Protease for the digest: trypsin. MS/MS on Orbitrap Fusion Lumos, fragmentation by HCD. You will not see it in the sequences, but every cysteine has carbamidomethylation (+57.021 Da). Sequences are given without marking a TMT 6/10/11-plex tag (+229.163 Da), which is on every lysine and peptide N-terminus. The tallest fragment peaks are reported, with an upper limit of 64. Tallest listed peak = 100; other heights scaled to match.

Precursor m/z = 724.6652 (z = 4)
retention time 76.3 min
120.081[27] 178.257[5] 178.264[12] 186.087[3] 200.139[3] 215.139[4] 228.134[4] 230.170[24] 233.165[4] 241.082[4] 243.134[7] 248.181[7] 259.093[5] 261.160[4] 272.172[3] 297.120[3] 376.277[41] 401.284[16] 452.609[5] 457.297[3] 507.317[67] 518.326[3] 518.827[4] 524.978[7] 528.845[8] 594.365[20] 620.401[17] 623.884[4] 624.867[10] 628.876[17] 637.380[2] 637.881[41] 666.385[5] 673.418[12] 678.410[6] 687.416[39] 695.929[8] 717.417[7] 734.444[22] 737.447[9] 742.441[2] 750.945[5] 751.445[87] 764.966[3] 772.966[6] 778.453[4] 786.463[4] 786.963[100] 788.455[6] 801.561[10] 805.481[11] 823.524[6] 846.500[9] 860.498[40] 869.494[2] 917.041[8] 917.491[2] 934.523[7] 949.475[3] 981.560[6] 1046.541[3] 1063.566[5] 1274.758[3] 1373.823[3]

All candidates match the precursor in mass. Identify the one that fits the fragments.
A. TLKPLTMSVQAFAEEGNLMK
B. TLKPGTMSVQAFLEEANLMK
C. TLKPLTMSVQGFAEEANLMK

Option B: TLKPGTMSVQAFLEEANLMK.

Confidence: near certain
Fragment matches:
120.08: imm F
186.09: int AN
200.14: int VQ-28
215.14: int LE-28
228.13: int VQ
230.17: cleaved tag
233.17: int FL-28
241.08: int EE-18
243.13: int LE
259.09: int EE
261.16: int FL
376.28: y(1)
401.28: b(3)^2
507.32: y(2)
528.85: b(6)^2
594.37: b(7)^2
620.40: y(3)
628.88: b(8)-18^2
637.88: b(8)^2
678.41: b(9)-18^2
687.42: b(9)^2
717.42: y(4)-17
734.44: y(4)
742.44: b(10)-18^2
751.45: b(10)^2
778.45: b(11)-17^2
786.96: b(11)^2
788.46: y(5)-17
801.56: b(3)
805.48: y(5)
860.50: b(12)^2
917.04: b(13)^2
917.49: y(6)-17
934.52: y(6)
981.56: b(14)^2
1046.54: y(7)-17
1063.57: y(7)
1274.76: b(8)
1373.82: b(9)